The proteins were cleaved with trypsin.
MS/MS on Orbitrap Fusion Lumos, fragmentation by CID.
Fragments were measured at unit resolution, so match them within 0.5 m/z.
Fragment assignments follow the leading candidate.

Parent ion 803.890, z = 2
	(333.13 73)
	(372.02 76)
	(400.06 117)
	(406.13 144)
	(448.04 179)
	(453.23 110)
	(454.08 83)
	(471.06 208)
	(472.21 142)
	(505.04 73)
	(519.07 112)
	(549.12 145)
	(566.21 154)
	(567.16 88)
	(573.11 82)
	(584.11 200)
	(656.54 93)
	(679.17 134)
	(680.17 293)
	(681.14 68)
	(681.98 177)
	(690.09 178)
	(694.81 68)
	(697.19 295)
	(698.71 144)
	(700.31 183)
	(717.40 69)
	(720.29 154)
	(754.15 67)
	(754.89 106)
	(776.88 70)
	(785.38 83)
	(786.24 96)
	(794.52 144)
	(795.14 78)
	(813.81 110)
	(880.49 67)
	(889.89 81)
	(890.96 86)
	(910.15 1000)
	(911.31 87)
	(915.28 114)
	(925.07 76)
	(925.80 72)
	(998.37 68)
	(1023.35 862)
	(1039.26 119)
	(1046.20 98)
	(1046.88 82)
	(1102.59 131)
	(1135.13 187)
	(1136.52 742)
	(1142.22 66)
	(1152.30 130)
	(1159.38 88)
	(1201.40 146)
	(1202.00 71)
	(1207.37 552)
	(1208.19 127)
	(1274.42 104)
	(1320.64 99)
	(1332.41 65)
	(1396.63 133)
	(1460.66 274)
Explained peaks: 333.13 is y3 +GEK, 448.04 is y4 +D, 519.07 is y5 +A, 681.98 is y6 +Y, 910.15 is y7 +C[Nethylmaleimide], 1023.35 is y8 +I, 1136.52 is y9 +L, 1207.37 is y10 +A, 1320.64 is y11 +I, 400.06 is b4, 471.06 is b5 +A, 584.11 is b6 +L, 697.19 is b7 +I, 925.07 is b8 +C[Nethylmaleimide], 1159.38 is b10 +YA, 1274.42 is b11 +D, 1460.66 is b13 +GE, 453.23 is b5-H2O, 566.21 is b6-H2O, 679.17 is b7-H2O, 680.17 is b7-NH3, 1142.22 is b10-NH3, 372.02 is a4, 794.52 is prec-H2O^2, 681.14 is b7-NH3+i, 911.31 is y7+i, 1208.19 is y10+i
Peptide matches:
* TANIALIC[Nethylmaleimide]YADGEK (99%)
Chemical formula: C70H111N17O24S; Calculated mass: 1605.7709 Da; Bonds covered: 10 of 13; Neutral mass: 1605.765 Da; Residues the ladder does not order: T1-N3, G12-E13